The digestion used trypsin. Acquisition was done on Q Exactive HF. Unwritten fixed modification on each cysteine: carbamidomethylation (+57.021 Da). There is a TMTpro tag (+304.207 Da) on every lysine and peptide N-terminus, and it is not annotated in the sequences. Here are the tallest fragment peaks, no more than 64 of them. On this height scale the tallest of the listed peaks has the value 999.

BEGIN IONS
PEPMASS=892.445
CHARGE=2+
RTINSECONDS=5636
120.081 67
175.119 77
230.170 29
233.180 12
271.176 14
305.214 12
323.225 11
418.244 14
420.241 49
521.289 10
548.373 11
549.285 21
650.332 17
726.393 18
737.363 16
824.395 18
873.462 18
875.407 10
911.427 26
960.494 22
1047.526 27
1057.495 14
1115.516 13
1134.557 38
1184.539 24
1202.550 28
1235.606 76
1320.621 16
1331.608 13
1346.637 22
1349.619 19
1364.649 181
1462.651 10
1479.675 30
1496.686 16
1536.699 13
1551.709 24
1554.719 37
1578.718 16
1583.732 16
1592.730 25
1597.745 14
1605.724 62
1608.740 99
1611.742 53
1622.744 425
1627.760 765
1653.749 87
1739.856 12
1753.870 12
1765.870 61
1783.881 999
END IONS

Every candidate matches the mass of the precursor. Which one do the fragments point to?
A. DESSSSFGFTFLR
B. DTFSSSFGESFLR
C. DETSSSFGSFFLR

Answer: C
Series b and y, matched ions: 7 for A, 6 for B and 18 for C.

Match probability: 0.99
Matched peaks: immonium F at 120.081 | y1 at 175.119 | y2-NH3 at 271.176 | whole tag at 305.214 | y3-NH3 at 418.244 | b1 at 420.241 | a2 at 521.289 | b2 at 549.285 | b3 at 650.332 | y6 at 726.393 | b4 at 737.363 | b5 at 824.395 | y7 at 873.462 | b6 at 911.427 | y8 at 960.494 | y9 at 1047.526 | b8 at 1115.516 | y10 at 1134.557 | b9-H2O at 1184.539 | b9 at 1202.550 | y11 at 1235.606 | b10-H2O at 1331.608 | y12-H2O at 1346.637 | b10 at 1349.619 | y12 at 1364.649 | b11 at 1496.686 | prec at 1783.881